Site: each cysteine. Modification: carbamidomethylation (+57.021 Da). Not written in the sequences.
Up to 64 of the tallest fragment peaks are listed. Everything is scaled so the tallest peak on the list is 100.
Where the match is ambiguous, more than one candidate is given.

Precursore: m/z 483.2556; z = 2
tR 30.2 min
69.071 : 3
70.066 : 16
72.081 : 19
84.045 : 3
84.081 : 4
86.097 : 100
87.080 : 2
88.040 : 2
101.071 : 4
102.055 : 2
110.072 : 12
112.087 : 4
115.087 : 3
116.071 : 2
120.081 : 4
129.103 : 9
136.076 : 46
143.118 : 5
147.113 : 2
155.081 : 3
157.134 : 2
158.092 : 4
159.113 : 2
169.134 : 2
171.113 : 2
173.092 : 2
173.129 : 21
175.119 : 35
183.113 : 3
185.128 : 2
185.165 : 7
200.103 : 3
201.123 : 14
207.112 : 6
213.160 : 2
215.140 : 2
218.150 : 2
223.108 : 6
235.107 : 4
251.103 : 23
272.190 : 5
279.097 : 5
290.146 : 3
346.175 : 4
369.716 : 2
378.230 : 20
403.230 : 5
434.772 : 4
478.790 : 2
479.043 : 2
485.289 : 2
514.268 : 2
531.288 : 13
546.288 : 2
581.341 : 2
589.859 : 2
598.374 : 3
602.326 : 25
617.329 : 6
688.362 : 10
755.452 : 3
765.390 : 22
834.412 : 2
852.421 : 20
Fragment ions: 84.045 [immonium Q-NH3], 86.097 [immonium L/I], 88.040 [immonium D], 101.071 [immonium Q], 112.087 [immonium R-NH3], 136.076 [immonium Y], 158.092 [y1-NH3], 173.129 [a2], 175.119 [y1], 183.113 [b2-H2O], 200.103 [int(AQ)], 201.123 [b2], 207.112 [int(YA-CO)], 223.108 [int(SY-CO)], 235.107 [int(YA)], 251.103 [int(SY)], 290.146 [y2], 346.175 [b3-H2O], 403.230 [y3], 531.288 [y4], 602.326 [y5], 765.390 [y6], 834.412 [y7-H2O], 852.421 [y7]
Best candidate: ISYAQLDR
Match probability: 99%
PTMs: none
Elemental formula: C42H68N12O14
Theoretical neutral mass: 964.4978 Da
Mass error: -1.2 ppm
Bond coverage: 7 of 7
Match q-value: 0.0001
Protein: (2,3-dihydroxybenzoyl)adenylate synthase (2, 3-dihydroxybenzoate-AMP ligase Dihydroxybenzoic acid-activating enzyme) (FRAAL4648, Q0RGU6)
Position in protein: 51-58
Neutral mass: 964.497 Da
Order not fixed by the main ion series: none

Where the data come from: Sample origin: Frankia alni ACN14a. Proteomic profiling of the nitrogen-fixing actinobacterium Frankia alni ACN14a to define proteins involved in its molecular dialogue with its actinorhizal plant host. Recorded for this sample: strain: ACN14a. Digestion of the proteins employed trypsin. Run on Q Exactive.